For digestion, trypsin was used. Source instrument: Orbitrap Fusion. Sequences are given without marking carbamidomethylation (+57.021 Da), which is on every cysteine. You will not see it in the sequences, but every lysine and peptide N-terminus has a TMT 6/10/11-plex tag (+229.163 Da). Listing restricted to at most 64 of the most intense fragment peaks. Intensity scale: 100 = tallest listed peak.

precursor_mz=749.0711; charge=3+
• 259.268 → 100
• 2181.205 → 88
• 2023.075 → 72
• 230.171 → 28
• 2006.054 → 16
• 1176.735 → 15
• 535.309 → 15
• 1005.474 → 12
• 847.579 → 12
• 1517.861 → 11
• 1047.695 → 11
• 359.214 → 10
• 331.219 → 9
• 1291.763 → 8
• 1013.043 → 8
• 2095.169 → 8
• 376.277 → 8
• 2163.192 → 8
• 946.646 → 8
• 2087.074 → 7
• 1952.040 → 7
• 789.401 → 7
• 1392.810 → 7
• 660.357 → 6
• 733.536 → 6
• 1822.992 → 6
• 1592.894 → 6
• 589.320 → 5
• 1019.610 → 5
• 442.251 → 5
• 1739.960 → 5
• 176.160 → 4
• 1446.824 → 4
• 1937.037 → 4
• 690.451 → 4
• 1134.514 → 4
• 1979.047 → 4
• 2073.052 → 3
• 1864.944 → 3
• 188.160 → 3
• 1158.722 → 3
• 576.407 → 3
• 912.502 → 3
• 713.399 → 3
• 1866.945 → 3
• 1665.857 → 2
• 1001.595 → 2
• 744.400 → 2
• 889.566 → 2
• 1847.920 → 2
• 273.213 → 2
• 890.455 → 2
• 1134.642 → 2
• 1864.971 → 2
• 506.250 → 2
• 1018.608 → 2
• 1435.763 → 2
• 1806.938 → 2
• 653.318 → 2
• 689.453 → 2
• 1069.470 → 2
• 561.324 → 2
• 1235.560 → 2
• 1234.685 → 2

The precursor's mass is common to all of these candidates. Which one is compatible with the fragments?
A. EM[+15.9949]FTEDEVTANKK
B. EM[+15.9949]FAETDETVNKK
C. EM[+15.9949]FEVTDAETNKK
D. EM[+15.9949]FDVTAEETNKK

Option B. Totals of matched b and y ions: 8 for A, 14 for B, 8 for C and 8 for D.

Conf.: high
Interpreted peaks: 230.171 is cleaved tag, 331.219 is a1, 359.214 is b1, 376.277 is y1, 442.251 is b2-64, 506.250 is b2, 589.320 is b3-64, 653.318 is b3, 660.357 is b4-64, 733.536 is y2, 789.401 is b5-64, 847.579 is y3, 946.646 is y4, 1005.474 is b7-64, 1047.695 is y5, 1069.470 is b7, 1134.514 is b8-64, 1158.722 is y6-18, 1176.735 is y6, 1235.560 is b9-64, 1291.763 is y7, 1392.810 is y8, 1592.894 is y10, 1739.960 is y11, 1822.992 is y12-64